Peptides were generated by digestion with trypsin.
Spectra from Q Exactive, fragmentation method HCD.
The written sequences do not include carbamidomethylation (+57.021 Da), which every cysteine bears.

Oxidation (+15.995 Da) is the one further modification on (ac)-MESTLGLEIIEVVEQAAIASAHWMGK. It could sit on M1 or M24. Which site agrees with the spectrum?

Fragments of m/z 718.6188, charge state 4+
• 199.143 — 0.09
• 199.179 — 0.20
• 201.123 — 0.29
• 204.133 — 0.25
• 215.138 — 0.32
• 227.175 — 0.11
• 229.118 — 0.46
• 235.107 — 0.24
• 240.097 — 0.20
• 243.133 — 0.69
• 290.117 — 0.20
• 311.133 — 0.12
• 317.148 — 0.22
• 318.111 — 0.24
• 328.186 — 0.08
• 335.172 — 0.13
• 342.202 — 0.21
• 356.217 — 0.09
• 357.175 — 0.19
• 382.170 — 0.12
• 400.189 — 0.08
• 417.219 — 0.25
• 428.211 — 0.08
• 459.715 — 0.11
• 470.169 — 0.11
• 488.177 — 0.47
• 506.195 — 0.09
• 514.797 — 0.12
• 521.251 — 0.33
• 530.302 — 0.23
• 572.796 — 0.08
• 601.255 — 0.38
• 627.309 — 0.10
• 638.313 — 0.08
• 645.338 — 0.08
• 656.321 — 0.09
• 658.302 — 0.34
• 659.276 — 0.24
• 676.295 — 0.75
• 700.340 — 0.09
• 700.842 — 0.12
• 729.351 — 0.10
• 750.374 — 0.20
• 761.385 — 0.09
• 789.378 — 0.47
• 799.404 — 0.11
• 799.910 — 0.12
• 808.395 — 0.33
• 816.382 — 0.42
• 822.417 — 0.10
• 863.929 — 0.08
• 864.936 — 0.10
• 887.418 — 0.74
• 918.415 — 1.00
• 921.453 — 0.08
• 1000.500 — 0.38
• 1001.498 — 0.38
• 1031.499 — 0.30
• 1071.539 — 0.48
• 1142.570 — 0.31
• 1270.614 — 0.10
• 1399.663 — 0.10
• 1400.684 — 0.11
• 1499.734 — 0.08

The modification is placed on M1, which gives (ac)-M(ox)ESTLGLEIIEVVEQAAIASAHWMGK. The ion evidence from y7 at 816.382, y8 at 887.418 and y10 at 1071.539 matches a modified M1 and not a modification on M24.

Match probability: 90%
Fragment assignments:
| m/z | ion |
|---|---|
| 204.133 | y2 |
| 328.186 | internal-EVV |
| 335.172 | y3 |
| 342.202 | internal-IEV |
| 356.217 | internal-LEI |
| 357.175 | internal-VEQ |
| 400.189 | y7-NH3++ |
| 428.211 | internal-VEQA |
| 521.251 | y4 |
| 627.309 | y12-NH3++ |
| 658.302 | y5 |
| 659.276 | b6-H2O |
| 700.340 | y13++ |
| 700.842 | y13++ isotope |
| 729.351 | y6 |
| 799.404 | y15++ |
| 799.910 | y15++ isotope |
| 816.382 | y7 |
| 863.929 | y16++ |
| 887.418 | y8 |
| 1000.500 | y9 |
| 1001.498 | y9 isotope |
| 1071.539 | y10 |
| 1142.570 | y11 |
| 1270.614 | y12 |
| 1399.663 | y13 |